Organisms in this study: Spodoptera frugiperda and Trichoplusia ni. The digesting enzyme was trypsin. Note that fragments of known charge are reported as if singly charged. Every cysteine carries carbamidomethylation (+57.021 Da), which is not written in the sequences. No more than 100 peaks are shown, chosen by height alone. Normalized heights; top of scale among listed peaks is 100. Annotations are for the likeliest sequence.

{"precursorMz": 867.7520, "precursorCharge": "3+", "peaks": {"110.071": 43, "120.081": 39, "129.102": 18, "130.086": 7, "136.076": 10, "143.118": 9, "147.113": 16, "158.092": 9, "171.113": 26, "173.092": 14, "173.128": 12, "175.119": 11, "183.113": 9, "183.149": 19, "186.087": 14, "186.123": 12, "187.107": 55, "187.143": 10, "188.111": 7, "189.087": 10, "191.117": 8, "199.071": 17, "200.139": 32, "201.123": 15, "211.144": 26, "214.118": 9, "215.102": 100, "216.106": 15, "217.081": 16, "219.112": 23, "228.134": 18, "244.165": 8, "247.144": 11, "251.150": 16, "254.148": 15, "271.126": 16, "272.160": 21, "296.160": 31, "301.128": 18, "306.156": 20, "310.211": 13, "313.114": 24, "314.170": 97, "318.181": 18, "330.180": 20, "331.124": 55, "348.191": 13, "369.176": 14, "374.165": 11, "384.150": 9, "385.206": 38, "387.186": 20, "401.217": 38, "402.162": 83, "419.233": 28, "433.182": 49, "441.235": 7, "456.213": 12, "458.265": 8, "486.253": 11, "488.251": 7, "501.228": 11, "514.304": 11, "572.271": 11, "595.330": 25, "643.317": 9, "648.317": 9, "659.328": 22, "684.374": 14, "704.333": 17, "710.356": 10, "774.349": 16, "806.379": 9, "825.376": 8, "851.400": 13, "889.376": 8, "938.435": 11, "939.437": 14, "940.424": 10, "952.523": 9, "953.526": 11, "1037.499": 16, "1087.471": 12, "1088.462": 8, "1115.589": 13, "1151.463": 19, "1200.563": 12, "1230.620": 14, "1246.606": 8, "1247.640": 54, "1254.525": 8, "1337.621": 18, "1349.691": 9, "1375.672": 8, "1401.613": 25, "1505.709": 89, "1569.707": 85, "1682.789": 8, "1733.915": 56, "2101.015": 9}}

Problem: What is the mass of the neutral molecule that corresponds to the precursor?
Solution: 2600.234 Da. Working: subtract the proton mass 1.00728 from the m/z, then multiply by 3.

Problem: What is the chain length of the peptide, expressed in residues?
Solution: Its length is 23 residues.

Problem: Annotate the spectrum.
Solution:
ion	m/z
y1	175.119
y5	659.328
y6	774.349
y7	889.376
y9	1151.463
y11	1401.613
y13	1569.707
y14	1682.789
y18	2101.015
b2	217.081
b3	331.124
b4	402.162
b5	501.228
b6	572.271
y1-NH3	158.092
y5-CH4SO	595.330
y6-CH4SO	710.356
y9-CH4SO	1087.471
y10-CH4SO	1200.563
y11-CH4SO	1337.621
y13-CH4SO	1505.709
b2-H2O	199.071
b3-H2O	313.114
b4-H2O	384.150
a2	189.087
a4	374.165
int PAH	306.156
int VAF	318.181
int FVT-H2O	330.180
int FVT	348.191
imm H	110.071
imm F	120.081

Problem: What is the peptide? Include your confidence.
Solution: DTNAVAFVTIPAHLFDDDHIM[+15.9949]SR (confidence 0.99)